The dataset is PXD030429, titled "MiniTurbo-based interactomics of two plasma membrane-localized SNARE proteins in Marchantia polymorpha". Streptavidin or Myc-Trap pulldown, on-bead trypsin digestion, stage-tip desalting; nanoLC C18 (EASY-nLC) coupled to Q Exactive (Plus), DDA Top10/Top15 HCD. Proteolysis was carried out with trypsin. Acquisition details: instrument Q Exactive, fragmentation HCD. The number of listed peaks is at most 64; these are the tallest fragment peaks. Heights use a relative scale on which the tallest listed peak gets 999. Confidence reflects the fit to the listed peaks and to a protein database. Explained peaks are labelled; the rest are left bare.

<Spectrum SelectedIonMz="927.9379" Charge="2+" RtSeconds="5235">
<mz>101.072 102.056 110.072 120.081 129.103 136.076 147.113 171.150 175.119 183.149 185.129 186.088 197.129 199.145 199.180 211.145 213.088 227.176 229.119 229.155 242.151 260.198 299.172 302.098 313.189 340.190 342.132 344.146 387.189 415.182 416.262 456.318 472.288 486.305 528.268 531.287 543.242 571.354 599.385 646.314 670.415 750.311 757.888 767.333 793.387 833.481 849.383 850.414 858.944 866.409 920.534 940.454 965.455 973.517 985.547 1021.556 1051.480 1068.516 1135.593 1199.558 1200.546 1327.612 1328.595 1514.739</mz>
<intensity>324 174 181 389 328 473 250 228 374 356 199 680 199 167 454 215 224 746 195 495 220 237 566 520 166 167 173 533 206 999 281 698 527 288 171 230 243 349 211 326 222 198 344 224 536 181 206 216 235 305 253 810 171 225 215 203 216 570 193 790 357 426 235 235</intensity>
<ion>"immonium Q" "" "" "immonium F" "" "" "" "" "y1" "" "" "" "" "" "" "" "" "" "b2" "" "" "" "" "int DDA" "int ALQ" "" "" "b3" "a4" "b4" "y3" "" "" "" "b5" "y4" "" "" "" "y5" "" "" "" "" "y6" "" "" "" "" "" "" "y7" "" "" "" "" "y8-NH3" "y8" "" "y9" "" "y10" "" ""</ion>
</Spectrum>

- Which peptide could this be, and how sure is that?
  IDDALQMQFFDDQLR
ID confidence: 0.99

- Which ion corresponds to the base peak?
  The peak at m/z 415.182 comes from b4, that is, the first 4 residues (IDDA), charge 1+.

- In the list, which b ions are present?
  b2, b3, b4 and b5.

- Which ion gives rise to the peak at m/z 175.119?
  It is y1 at m/z 175.119: the last residue (R), charge 1+.